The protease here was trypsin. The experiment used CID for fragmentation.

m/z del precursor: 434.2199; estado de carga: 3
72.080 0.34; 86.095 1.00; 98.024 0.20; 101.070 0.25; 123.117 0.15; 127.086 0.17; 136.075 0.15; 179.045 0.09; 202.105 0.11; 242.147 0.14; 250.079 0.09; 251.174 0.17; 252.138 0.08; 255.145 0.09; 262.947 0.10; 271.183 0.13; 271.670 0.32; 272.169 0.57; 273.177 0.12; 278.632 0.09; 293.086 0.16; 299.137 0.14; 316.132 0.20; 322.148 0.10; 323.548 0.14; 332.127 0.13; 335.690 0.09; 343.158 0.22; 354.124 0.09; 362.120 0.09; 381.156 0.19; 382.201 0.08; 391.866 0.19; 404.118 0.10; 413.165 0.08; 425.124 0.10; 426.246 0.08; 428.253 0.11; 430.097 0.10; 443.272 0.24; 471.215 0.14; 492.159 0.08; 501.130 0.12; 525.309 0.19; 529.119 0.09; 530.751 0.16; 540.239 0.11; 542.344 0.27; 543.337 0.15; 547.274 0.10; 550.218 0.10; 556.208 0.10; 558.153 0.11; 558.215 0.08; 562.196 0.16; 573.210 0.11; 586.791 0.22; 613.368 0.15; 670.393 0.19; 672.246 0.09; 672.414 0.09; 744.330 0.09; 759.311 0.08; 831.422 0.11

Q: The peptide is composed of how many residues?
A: 12 residues in total.

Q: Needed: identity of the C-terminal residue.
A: That is arginine (R).

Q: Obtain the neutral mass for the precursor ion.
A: Taking the proton mass 1.00728 off the m/z and then multiplying by 3 gives 1299.638 Da.

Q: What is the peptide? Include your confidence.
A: GAINDC[Carbamidomethyl]GAVK[Carbamyl]PR (probable)

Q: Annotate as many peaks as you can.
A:
* 72.080 = imm. V
* 86.095 = imm. L/I
* 101.070 = a2
* 242.147 = b3
* 255.145 = y2-NH3
* 271.670 = y4++
* 272.169 = y2
* 343.158 = int(IND)
* 404.118 = int(DC[Carbamidomethyl]GA)
* 426.246 = y3-NH3
* 443.272 = y3
* 471.215 = b5
* 525.309 = y4-NH3
* 542.344 = y4
* 586.791 = y10++
* 613.368 = y5
* 670.393 = y6
* 759.311 = b8